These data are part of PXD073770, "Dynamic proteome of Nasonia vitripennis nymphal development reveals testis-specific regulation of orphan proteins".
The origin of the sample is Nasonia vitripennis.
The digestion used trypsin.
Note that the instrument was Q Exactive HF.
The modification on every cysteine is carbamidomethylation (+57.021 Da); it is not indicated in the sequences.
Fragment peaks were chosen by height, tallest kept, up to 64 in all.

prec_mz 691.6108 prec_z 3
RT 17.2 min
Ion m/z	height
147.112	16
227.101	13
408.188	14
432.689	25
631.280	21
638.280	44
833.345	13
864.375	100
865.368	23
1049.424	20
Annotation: y1 (147.112); y3 (408.188); y5 (638.280); y7 (864.375); y7^2+ (432.689); b5 (631.280); b7 (833.345); b9 (1049.424); b2-NH3 (227.101)
Possible peptides:
#1 KDQCVSDTDCPETETCK, 0.90
Formula: C79H129N23O36S3; Theoretical neutral mass: 2071.8133 Da; Bond coverage: 7 of 16; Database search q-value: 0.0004; From protein: Dumpy (A0A7M7QVF9); Location: 1276-1292; Organism: Nasonia vitripennis; Observed mass: 2071.811 Da